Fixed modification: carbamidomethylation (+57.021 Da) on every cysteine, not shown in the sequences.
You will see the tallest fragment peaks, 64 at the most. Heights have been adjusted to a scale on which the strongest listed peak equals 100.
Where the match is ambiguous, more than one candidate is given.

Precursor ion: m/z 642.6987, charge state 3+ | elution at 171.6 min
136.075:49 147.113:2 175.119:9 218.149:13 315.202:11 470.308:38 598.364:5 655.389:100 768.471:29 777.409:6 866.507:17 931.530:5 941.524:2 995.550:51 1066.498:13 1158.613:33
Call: AIRPLSLDEYIGQPVVR
Posterior probability: 0.99
Modified residues: none
Formula: C87H144N24O25
Error: +0.4 ppm
Intensity explained: 88%
Ions assigned: 175.119 is y1, 470.308 is y4, 598.364 is y5, 655.389 is y6, 768.471 is y7, 931.530 is y8, 866.507 is b8, 995.550 is b9, 1158.613 is b10, 136.075 is Y immonium

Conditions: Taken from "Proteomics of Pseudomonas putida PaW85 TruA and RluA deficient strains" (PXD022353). Source species: Pseudomonas putida KT2440. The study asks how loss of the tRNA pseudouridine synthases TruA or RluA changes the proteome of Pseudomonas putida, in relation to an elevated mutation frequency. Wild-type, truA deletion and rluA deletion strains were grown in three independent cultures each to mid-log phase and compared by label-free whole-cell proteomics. Conditions of this sample: strain: PaW85 (KT2440 isogenic); material: whole cells; genotype: truA deletion; medium: M9 glucose + casamino acids; time: mid-log phase. Proteins were cut into peptides with trypsin. The instrument in this experiment was LTQ Orbitrap XL.